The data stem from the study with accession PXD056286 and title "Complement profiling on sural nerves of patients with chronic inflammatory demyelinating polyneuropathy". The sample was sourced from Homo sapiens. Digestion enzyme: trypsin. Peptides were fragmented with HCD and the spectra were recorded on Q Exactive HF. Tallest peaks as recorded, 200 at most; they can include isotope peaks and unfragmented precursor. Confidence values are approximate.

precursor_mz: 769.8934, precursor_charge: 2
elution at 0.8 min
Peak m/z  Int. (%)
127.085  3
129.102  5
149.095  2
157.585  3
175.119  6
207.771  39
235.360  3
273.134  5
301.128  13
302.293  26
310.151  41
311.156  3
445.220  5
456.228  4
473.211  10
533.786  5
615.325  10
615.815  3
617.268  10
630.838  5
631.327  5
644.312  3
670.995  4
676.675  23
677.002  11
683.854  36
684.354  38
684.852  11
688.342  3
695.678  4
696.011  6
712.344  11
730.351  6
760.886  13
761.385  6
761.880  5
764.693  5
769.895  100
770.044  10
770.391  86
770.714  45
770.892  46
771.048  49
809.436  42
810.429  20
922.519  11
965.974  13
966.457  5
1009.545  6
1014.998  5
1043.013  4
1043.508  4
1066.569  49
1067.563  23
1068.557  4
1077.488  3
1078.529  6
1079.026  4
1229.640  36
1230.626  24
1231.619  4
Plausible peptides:
- TAHYGSLPQKSHGR (confidence 0.99)
Modifications: none
Precursor error: -1.8 ppm
Bond coverage: 8 of 13
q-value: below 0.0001
Protein match: Myelin basic protein (MBP, P02686)
Location: 200-213
Precursor neutral mass: 1537.772 Da
Assigned peaks: 175.119 (y(1)), 273.134 (int. HY-CO), 301.128 (int. HY), 310.151 (b(3)), 311.156 (b(3) isotope), 445.220 (a(4)), 456.228 (y(4)), 473.211 (b(4)), 533.786 (y(10) 2+), 615.325 (y(11) 2+), 617.268 (b(6)), 683.854 (y(12) 2+), 684.354 (y(12) 2+ isotope), 684.852 (y(12) 2+ 2nd isotope), 712.344 (b(7)-H2O), 730.351 (b(7)), 760.886 (prec-H2O 2+), 761.385 (prec-H2O 2+ isotope), 761.880 (prec-H2O 2+ 2nd isotope), 769.895 (prec 2+), 770.391 (prec 2+ isotope), 770.892 (prec 2+ 2nd isotope), 809.436 (y(7)), 922.519 (y(8)), 1009.545 (y(9)), 1066.569 (y(10)), 1229.640 (y(11))